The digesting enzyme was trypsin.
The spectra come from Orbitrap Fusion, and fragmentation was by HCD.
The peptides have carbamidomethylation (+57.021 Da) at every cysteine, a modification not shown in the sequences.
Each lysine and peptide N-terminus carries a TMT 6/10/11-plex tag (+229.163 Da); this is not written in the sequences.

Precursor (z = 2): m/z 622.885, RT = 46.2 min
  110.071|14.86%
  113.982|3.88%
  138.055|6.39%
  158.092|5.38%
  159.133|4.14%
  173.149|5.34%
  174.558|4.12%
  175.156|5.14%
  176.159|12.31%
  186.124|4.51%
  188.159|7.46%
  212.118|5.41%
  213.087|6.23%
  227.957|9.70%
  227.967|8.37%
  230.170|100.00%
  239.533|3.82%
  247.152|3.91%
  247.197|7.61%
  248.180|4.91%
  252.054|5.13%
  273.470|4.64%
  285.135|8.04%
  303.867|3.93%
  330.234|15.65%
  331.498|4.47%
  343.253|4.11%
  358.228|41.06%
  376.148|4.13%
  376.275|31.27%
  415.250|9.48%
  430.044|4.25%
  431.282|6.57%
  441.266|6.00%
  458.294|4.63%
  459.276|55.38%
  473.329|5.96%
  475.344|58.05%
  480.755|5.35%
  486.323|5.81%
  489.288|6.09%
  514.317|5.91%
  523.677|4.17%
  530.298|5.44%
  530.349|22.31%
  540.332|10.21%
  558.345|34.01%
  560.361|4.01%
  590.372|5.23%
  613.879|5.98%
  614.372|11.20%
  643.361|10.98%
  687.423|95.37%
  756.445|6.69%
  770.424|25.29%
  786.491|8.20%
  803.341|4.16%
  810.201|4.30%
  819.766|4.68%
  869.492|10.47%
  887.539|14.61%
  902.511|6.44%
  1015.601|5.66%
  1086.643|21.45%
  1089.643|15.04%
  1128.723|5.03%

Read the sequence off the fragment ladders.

The neutral mass calculated from the precursor m/z 622.885 and charge 2+ is 1243.755 Da.

y series, read from the C-terminus, beginning at water plus a proton (19.018):
y1 376.275: +357.257 = K(+229.16)
y2 475.344: +99.069 = V
y3 590.372: +115.028 = perhaps D
y4 687.423: +97.051 = P
y5 786.491: +99.068 = V
y6 887.539: +101.048 = T
From the last y ion up to MH+: 357.22 = Q with the terminal +229.16

Take a proton (1.007) as the start and read the b series from the N-terminus:
b1 358.228: +357.221 = Q with the terminal +229.16
b2 459.276: +101.048 = T
b3 558.345: +99.069 = V
b5 770.424: +212.079 = a gap that may be D + P (this step gives no order)
b6 869.492: +99.068 = V
Remainder from the last b ion to MH+ minus water: 357.26 = K(+229.16)

What the steps support is QTVP[115.028 Da]VK; they leave the rest open.

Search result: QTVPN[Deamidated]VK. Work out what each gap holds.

115.028 = N[Deamidated] (calculated 115.027)
Whole peptide: calculated 1243.754 Da, measured 1243.755.

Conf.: firm
Peaks accounted for:
- intact tag, 230.170
- y4, 687.423
- y2, 475.344
- b2, 459.276
- b1, 358.228
- b3, 558.345
- y1, 376.275
- b5, 770.424
- a3, 530.349
- a1, 330.234
- y6, 887.539
- parent-17^2, 614.372
- b6, 869.492
- b3-18, 540.332
- y5, 786.491
- a2, 431.282
- PN[Deamidated] internal, 213.087
- b2-18, 441.266
- parent-18^2, 613.879
- y3, 590.372